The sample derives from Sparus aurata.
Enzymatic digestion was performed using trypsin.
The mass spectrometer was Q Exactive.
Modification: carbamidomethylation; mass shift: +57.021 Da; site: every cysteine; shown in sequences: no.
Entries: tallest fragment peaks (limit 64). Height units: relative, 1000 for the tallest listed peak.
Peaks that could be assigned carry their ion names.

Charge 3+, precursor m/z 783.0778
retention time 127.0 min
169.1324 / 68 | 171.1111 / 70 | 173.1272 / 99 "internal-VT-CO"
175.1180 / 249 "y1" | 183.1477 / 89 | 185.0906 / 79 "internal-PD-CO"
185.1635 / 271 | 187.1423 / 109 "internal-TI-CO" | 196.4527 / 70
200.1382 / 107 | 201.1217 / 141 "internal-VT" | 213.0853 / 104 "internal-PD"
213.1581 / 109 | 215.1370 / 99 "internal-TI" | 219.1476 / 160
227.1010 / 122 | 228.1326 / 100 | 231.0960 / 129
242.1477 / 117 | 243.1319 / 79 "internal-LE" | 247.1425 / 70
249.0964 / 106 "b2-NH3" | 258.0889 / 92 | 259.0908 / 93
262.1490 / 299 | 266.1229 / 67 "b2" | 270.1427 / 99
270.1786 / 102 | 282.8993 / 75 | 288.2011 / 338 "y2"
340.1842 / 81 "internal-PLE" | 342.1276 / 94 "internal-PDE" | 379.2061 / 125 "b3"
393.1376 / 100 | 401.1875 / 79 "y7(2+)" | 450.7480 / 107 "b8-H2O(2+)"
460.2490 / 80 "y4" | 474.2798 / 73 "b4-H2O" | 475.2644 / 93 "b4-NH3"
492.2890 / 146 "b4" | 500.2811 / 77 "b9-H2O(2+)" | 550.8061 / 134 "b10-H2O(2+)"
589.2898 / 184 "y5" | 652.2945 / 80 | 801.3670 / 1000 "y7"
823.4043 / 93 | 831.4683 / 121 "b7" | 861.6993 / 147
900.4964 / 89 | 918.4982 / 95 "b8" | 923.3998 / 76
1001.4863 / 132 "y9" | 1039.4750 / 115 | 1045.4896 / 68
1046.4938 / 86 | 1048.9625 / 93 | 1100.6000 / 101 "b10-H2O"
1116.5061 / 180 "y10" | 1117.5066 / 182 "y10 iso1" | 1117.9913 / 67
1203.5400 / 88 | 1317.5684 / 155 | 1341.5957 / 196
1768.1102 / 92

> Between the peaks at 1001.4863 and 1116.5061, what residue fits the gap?
It works out to 115.0198, which fits aspartate (D) (residue mass 115.0269).

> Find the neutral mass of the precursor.
Neutral mass = 3 × (m/z − 1.00728) = 2346.212 Da.

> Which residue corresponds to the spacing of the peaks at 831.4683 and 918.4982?
gap=87.0299; residue=serine (S); residue mass=87.0320

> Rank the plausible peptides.
QHIIPLESVTIDTVPDEGDLR
Est. probability: 0.99
Lower-ranked matches: nothing close

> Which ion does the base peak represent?
m/z 801.3670 = y7; the last 7 residues (PDEGDLR), charge 1+.